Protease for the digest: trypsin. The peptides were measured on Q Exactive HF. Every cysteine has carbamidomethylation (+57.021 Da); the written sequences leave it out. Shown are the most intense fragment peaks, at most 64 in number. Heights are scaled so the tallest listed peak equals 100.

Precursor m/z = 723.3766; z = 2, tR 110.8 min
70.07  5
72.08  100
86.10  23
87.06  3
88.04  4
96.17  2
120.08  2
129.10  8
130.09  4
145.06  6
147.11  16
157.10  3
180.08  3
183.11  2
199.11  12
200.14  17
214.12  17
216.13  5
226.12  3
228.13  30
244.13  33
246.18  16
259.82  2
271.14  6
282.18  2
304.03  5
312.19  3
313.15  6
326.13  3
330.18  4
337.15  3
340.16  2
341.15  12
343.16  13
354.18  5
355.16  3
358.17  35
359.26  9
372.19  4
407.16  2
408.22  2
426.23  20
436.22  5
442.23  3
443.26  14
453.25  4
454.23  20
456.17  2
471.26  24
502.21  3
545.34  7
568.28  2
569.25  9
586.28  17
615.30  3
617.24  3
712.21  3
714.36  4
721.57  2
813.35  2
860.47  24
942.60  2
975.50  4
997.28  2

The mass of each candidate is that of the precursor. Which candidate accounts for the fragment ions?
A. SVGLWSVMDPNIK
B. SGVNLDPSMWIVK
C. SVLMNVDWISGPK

B

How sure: very high
What each peak is: 70.07 (imm(P)) | 72.08 (imm(V)) | 86.10 (imm(L/I)) | 87.06 (imm(N)) | 88.04 (imm(D)) | 129.10 (y(1)-H2O) | 130.09 (y(1)-NH3) | 145.06 (b(2)) | 147.11 (y(1)) | 157.10 (internal GV) | 200.14 (internal NL-CO) | 214.12 (internal VN) | 216.13 (a(3)) | 226.12 (b(3)-H2O) | 228.13 (internal NL) | 244.13 (b(3)) | 246.18 (y(2)) | 271.14 (internal GVN) | 330.18 (a(4)) | 340.16 (b(4)-H2O) | 341.15 (b(4)-NH3) | 343.16 (internal NLD) | 358.17 (b(4)) | 359.26 (y(3)) | 442.23 (internal VNLD) | 443.26 (a(5)) | 453.25 (b(5)-H2O) | 454.23 (b(5)-NH3) | 471.26 (b(5)) | 502.21 (internal PSMW) | 545.34 (y(4)) | 568.28 (b(6)-H2O) | 569.25 (b(6)-NH3) | 586.28 (b(6)) | 615.30 (internal PSMWI) | 714.36 (internal PSMWIV) | 860.47 (y(7)) | 975.50 (y(8))